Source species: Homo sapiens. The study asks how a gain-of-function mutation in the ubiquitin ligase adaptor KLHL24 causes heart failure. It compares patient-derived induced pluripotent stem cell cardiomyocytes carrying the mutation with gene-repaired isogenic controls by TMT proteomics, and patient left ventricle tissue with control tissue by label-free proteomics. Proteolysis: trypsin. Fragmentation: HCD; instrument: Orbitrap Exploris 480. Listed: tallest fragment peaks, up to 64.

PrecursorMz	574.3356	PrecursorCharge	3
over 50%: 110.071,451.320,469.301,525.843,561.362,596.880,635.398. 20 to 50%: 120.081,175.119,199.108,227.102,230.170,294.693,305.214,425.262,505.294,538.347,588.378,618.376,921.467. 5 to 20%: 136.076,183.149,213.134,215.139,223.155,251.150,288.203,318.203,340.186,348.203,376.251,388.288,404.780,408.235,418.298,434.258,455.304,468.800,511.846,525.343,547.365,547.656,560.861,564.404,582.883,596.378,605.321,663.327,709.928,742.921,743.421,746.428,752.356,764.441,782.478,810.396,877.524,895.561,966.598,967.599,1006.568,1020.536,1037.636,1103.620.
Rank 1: (tmtpro)-AEIMGDVLHK(tmtpro), 99%
Modifications: a TMTpro tag on the N-terminus and a TMTpro tag on K10; Calculated monoisotopic mass: 1719.9839 Da; Intensity explained: 26%; Bonds covered: 7 of 9; Source protein: RING finger protein 207 (RNF207, Q6ZRF8); Protein positions: 461-470; Species: Homo sapiens
Explained peaks: 451.320 y1, 588.378 y2, 294.693 y2 2+, 1103.620 y7, 376.251 b1, 505.294 b2, 618.376 b3, 921.467 b6, 1020.536 b7, 110.071 imm(H), 305.214 intact tag
Further peaks fit a co-eluting peptide: (tmtpro)-AK(tmtpro)EIAAPELEPLHLR (4+), giving 175.119 y1, 288.203 y2, 425.262 y3, 538.347 y4, 635.398 y5, 764.441 y6, 877.524 y7, 1006.568 y8